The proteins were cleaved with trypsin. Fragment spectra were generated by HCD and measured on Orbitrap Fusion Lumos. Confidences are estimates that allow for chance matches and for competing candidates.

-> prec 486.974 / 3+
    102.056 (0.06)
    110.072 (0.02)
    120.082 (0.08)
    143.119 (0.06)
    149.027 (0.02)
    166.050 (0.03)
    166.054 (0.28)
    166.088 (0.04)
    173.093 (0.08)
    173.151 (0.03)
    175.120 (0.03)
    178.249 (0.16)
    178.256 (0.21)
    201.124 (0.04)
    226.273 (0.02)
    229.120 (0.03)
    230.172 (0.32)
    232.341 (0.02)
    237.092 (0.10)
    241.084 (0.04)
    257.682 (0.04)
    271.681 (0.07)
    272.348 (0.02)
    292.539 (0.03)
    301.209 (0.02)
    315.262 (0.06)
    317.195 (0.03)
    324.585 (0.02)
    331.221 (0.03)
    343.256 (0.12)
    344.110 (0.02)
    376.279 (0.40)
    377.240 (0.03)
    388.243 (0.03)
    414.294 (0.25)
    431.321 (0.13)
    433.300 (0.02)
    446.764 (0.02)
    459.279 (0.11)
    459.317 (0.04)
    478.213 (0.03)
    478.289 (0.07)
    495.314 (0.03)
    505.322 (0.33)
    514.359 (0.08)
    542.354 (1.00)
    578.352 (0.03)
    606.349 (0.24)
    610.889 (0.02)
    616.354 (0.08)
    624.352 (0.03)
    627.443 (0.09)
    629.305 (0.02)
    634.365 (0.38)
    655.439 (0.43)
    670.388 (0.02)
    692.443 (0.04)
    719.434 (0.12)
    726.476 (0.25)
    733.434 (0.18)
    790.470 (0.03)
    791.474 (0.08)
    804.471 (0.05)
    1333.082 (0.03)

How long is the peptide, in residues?
Its length is 9 residues.

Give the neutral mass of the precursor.
Subtract 1.00728 from the m/z and multiply the result by 3: 1457.900 Da.

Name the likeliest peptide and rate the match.
[TMT6plex]-IAQIAVEEK[TMT6plex] - 0.99

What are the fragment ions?
mz,ion
376.279,y1
505.322,y2
634.365,y3
733.434,y4
804.471,y5
459.279,y6 2+
343.256,b1
414.294,b2
542.354,b3
655.439,b4
726.476,b5
616.354,y3-H2O
315.262,a1
514.359,a3
627.443,a4
201.124,int(VE-CO)
229.120,int(VE)
102.056,imm. E
230.172,whole tag

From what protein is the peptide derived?
Xylose isomerase domain protein TIM barrel (Dhaf_3723, B8FRH9), residues 52 to 60.

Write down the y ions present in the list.
y1, y2, y3, y4, y5 and y6.

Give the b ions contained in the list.
b1, b2, b3, b4 and b5.

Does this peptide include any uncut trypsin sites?
It has none.